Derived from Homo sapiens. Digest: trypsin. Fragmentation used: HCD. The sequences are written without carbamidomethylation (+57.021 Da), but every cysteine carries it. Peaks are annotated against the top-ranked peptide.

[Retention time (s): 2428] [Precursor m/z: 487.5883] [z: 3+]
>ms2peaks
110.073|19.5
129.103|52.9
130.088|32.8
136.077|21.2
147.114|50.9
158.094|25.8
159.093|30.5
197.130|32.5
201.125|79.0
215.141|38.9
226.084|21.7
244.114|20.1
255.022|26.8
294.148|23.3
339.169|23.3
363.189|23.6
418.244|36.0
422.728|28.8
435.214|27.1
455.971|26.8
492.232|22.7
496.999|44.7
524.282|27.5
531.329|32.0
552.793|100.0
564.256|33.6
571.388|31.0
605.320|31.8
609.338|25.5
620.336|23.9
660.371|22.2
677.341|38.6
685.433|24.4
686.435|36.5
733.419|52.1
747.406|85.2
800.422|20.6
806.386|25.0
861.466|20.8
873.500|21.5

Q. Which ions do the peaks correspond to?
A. 147.11 -> y1, 363.19 -> y3, 492.23 -> y4, 605.32 -> y5, 733.42 -> y6, 861.47 -> y7, 524.28 -> y8^2, 552.79 -> y9^2, 609.34 -> y10^2, 129.10 -> y1-H2O, 130.09 -> y1-NH3, 422.73 -> y7-NH3^2, 226.08 -> b2-H2O, 339.17 -> b3-H2O, 159.09 -> immonium W

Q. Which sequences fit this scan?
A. ENLGWQKLESEK
Confidence: secure, 99%

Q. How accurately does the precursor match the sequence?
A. Error in ppm: +8.5 (calculated m/z 487.5842).

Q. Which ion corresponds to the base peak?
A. That peak, m/z 552.793, is y9^2: the last 9 residues (GWQKLESEK), charge 2+.

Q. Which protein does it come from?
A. Desmoplakin (DSP, P15924), residues 1151 to 1162.

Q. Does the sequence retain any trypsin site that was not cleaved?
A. Yes, 1; the enzyme did not cut after K7.